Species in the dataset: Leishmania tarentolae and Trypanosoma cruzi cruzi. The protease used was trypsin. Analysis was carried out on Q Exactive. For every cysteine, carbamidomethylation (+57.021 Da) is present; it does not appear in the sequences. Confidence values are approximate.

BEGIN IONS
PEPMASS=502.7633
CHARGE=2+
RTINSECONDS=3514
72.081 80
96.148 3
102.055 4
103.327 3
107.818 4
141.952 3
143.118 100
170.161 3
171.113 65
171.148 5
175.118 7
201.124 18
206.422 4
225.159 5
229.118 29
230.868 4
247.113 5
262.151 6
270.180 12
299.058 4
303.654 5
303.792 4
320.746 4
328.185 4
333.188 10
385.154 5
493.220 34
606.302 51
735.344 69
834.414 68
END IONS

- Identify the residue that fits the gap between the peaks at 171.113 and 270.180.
  A residue mass of 99.068, that of valine (V), matches the observed gap of 99.067.

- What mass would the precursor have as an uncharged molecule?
  A neutral mass of 1003.512 Da follows from (m/z − 1.00728) × 2.

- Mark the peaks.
  - Imm-V, 72.081
- Imm-E, 102.055
- a2, 143.118
- b2, 171.113
- y1, 175.118
- internal VE-CO, 201.124
- internal VE, 229.118
- y4++, 247.113
- y2, 262.151
- b3, 270.180
- y5++, 303.654
- internal VVE, 328.185
- y3, 333.188
- y4, 493.220
- y5, 606.302
- y6, 735.344
- y7, 834.414

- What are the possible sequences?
  AVVELCASR
Certainty: 99%